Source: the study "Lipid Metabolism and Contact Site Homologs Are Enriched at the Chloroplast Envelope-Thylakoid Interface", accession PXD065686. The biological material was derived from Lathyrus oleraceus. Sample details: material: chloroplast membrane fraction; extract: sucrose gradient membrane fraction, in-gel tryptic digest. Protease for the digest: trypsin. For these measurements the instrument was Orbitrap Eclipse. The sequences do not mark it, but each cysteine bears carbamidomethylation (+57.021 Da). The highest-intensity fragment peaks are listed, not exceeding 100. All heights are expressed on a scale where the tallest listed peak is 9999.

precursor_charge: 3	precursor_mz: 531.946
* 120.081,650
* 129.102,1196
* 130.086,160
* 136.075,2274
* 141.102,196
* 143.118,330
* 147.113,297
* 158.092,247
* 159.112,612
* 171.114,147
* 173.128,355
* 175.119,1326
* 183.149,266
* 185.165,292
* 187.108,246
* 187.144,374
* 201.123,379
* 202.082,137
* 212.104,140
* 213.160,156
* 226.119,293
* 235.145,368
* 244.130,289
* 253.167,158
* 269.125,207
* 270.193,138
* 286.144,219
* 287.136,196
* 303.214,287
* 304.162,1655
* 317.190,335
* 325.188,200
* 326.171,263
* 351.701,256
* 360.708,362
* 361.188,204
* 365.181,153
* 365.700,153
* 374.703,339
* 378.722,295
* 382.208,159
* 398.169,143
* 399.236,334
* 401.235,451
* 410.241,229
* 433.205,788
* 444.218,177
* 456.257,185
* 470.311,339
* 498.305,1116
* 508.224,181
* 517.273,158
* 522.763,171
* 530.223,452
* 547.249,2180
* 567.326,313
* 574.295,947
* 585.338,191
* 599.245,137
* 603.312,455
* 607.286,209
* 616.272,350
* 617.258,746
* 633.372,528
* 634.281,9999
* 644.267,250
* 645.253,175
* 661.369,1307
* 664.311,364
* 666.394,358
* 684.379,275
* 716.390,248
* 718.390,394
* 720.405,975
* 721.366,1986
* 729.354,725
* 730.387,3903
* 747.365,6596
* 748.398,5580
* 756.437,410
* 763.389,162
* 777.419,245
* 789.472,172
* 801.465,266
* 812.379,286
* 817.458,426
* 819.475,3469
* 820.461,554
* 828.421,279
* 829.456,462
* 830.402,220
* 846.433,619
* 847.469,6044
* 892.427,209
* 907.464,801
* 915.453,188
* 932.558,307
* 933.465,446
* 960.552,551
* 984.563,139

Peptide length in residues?
13 residues long.

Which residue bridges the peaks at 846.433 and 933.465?
The gap is 87.032, which matches serine (S), residue mass 87.032.

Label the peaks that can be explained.
175.12 -> y1, 304.16 -> y2, 433.21 -> y3, 547.25 -> y4, 634.28 -> y5, 747.37 -> y6, 846.43 -> y7, 933.47 -> y8, 270.19 -> b2, 399.24 -> b3, 498.31 -> b4, 661.37 -> b5, 748.40 -> b6, 374.70 -> b6²⁺, 847.47 -> b7, 960.55 -> b8, 158.09 -> y1-NH3, 287.14 -> y2-NH3, 530.22 -> y4-NH3, 616.27 -> y5-H2O, 617.26 -> y5-NH3, 729.35 -> y6-H2O, 365.18 -> y6-H2O²⁺, 828.42 -> y7-H2O, 915.45 -> y8-H2O, 253.17 -> b2-NH3, 382.21 -> b3-NH3, 730.39 -> b6-H2O, 365.70 -> b6-H2O²⁺, 829.46 -> b7-H2O, 470.31 -> a4, 633.37 -> a5, 720.41 -> a6, 819.48 -> a7, 932.56 -> a8, 159.11 -> int(SV-CO), 173.13 -> int(LS-CO), 185.17 -> int(VL-CO), 187.11 -> int(SV), 201.12 -> int(LS), 202.08 -> int(SN), 213.16 -> int(VL), 136.08 -> Imm-Y

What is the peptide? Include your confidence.
1. LREVYSVLSNEER | 0.99